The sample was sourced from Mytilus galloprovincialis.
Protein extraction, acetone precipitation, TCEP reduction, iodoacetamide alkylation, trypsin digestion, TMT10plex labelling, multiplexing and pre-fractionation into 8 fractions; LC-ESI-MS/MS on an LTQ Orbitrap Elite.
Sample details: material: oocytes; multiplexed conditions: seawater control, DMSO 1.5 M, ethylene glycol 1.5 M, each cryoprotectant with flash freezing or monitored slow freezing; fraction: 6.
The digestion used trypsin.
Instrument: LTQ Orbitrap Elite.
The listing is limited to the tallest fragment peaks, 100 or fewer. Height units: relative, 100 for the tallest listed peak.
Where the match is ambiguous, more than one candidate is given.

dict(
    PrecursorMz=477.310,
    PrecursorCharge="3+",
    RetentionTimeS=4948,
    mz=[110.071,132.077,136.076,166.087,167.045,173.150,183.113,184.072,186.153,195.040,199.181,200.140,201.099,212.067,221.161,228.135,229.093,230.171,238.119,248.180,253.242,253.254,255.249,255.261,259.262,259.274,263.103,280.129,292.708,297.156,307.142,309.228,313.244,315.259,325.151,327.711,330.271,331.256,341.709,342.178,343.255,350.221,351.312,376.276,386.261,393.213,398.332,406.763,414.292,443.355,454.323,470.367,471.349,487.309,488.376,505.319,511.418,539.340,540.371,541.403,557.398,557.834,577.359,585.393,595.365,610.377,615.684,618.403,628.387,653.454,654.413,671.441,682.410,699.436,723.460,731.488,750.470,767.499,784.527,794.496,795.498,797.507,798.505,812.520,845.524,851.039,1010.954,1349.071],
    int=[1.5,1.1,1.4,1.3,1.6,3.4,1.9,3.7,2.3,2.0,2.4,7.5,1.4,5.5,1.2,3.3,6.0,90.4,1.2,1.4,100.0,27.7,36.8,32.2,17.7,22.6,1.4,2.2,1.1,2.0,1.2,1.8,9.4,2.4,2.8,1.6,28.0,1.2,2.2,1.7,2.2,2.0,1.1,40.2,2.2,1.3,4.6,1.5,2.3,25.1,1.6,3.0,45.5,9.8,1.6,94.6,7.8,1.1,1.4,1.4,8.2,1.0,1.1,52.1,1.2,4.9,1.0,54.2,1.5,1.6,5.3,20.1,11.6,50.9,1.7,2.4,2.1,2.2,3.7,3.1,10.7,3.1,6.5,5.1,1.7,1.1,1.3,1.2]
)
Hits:
1. K(tmt)LNNLIEK(tmt) - good, 90%
Formula: C59[13C]8H118N14[15N]2O17
Calculated monoisotopic mass: 1428.9070 Da
Share of listed intensity explained: 61%
Bond coverage: 6 of 7
Neutral mass: 1428.908 Da
Residues whose order the peaks leave open: K1-L2
Peak identities: internal LN-CO at 200.140; internal NN-CO at 201.099; internal LN at 228.135; internal NN at 229.093; tag ion at 230.171; a1+ at 330.271; b4-NH3++ at 341.709; internal LNN at 342.178; b4++ at 350.221; y1+ at 376.276; b5++ at 406.763; a2+ at 443.355; b2-NH3+ at 454.323; b2+ at 471.349; y2-H2O+ at 487.309; y2+ at 505.319; a3+ at 557.398; b3+ at 585.393; y3+ at 618.403; a4+ at 671.441; b4-NH3+ at 682.410; b4+ at 699.436; y4+ at 731.488; a5+ at 784.527; b5-NH3+ at 795.498; b5+ at 812.520; y5+ at 845.524